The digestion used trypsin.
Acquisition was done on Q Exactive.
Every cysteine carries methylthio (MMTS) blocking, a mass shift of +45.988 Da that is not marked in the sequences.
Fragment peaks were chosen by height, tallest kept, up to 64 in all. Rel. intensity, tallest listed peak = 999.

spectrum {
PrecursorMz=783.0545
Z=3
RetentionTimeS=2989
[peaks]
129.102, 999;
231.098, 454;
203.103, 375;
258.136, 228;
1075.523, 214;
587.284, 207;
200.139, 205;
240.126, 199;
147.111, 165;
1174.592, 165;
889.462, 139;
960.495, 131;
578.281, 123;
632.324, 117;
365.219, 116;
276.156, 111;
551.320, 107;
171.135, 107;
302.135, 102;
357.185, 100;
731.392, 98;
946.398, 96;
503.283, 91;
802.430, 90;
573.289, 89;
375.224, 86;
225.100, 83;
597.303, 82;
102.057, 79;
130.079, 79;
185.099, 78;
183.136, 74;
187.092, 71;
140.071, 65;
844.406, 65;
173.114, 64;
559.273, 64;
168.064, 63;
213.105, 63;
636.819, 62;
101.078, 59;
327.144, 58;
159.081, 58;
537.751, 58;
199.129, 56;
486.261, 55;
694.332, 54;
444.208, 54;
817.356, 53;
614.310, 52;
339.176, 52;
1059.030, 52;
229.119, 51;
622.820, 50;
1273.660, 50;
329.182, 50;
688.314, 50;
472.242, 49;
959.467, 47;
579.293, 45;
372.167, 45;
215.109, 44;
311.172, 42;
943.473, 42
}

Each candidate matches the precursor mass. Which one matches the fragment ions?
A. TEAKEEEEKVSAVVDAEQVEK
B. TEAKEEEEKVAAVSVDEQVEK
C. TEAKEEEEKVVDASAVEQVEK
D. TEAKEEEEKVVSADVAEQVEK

Answer: C
Matched fragment ions of the b and y series: 17 for A, 17 for B, 24 for C and 20 for D.

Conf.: high
Explained peaks: 147.111 y1+ | 276.156 y2+ | 375.224 y3+ | 503.283 y4+ | 632.324 y5+ | 731.392 y6+ | 802.430 y7+ | 889.462 y8+ | 960.495 y9+ | 1075.523 y10+ | 1174.592 y11+ | 1273.660 y12+ | 959.467 y17++ | 1059.030 y19++ | 231.098 b2+ | 302.135 b3+ | 559.273 b5+ | 688.314 b6+ | 817.356 b7+ | 946.398 b8+ | 537.751 b9++ | 587.284 b10++ | 636.819 b11++ | 694.332 b12++ | 129.102 y1-H2O+ | 614.310 y5-H2O+ | 943.473 y9-NH3+ | 472.242 y9-NH3++ | 579.293 y11-NH3++ | 578.281 b10-H2O++ | 203.103 a2+ | 200.139 int AK | 229.119 int VE | 311.172 int EAK-H2O | 329.182 int EAK